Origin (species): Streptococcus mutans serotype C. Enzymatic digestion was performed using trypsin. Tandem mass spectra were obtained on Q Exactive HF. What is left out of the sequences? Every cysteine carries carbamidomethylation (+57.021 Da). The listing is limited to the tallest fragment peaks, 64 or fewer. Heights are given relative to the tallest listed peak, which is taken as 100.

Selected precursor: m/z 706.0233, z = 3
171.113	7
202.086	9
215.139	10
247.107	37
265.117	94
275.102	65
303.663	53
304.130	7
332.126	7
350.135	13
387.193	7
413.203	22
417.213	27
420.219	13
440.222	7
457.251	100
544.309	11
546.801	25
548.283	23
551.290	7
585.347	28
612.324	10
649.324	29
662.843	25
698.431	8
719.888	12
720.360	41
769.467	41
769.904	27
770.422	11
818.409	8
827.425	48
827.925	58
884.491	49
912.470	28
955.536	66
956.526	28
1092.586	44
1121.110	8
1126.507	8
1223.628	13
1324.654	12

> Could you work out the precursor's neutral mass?
2115.048 Da [(m/z − 1.00728) × 3].

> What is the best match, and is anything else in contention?
#1 EYGIDTLTMHADAIKPGQR	0.99

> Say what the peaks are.
m/z 171.113: int. GI
m/z 215.139: int. TL
m/z 265.117: a(2)
m/z 275.102: b(2)-H2O
m/z 332.126: b(3)-H2O
m/z 350.135: b(3)
m/z 440.222: y(4)-NH3
m/z 457.251: y(4)
m/z 546.801: y(10)++
m/z 585.347: y(5)
m/z 612.324: y(11)++
m/z 662.843: y(12)++
m/z 698.431: y(6)
m/z 769.467: y(7)
m/z 769.904: y(14)++
m/z 818.409: y(15)-H2O++
m/z 827.425: y(15)++
m/z 827.925: y(15)++ iso1
m/z 884.491: y(8)
m/z 912.470: y(17)++
m/z 955.536: y(9)
m/z 1092.586: y(10)
m/z 1223.628: y(11)
m/z 1324.654: y(12)

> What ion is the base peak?
m/z 457.251: y(4), the last 4 residues (PGQR), charge 1+.

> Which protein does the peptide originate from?
Adenine phosphoribosyltransferase (apt, Q8DT95), residues 95 to 113.

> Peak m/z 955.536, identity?
The signal at m/z 955.536 corresponds to y(9), namely the last 9 residues (ADAIKPGQR), charge 1+.